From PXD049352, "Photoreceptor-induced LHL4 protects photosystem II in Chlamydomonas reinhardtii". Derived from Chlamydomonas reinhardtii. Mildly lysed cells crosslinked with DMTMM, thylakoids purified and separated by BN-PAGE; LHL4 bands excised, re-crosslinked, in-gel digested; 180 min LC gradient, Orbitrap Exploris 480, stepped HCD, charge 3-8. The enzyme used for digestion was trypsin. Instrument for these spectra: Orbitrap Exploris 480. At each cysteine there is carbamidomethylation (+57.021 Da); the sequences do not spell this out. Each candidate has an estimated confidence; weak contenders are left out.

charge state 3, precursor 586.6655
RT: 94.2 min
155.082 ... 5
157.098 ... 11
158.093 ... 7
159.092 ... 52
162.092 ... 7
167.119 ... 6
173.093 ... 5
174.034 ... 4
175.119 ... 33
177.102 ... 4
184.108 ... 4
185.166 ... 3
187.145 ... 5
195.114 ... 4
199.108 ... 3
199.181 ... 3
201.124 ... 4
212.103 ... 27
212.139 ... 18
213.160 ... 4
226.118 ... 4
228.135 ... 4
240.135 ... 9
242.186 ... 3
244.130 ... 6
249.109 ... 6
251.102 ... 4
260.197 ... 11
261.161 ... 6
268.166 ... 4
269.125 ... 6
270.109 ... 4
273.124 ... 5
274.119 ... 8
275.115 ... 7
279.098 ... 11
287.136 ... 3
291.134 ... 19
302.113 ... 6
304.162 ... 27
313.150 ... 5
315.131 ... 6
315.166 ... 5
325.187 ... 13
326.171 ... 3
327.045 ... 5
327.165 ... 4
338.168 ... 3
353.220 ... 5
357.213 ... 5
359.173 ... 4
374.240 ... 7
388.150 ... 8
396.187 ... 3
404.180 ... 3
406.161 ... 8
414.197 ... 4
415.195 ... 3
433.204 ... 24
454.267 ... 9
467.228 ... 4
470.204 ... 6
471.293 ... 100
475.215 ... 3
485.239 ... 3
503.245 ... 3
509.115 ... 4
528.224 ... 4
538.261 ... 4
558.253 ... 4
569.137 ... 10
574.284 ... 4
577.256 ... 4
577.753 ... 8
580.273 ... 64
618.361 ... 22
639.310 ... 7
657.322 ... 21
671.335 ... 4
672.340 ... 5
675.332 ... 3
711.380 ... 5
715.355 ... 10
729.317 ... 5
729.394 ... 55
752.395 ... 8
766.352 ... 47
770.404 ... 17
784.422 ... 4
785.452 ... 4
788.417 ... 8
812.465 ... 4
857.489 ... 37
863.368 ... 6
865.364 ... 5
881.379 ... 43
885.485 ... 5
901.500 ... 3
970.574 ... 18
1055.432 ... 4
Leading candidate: VGSSTAATLLKE(-h2o)FPNLK
Estimated confidence: 70%
Lower-ranked matches: none in contention
Observed mass: 1756.975 Da
Ions assigned:
mz,ion
157.098,b2
226.118,b3-H2O
242.186,y2-H2O
244.130,b3
260.197,y2
313.150,b4-H2O
325.187,int PNL
353.220,int LKE(-h2o)
357.213,y3-NH3
359.173,int FPN
374.240,y3
414.197,b5-H2O
454.267,y4-NH3
470.204,int E(-h2o)FPN
471.293,y4
485.239,b6-H2O
503.245,b6
574.284,b7
618.361,y5
657.322,b8-H2O
675.332,b8
711.380,y6-H2O
729.394,y6
770.404,b9-H2O
788.417,b9
857.489,y7
901.500,b10
970.574,y8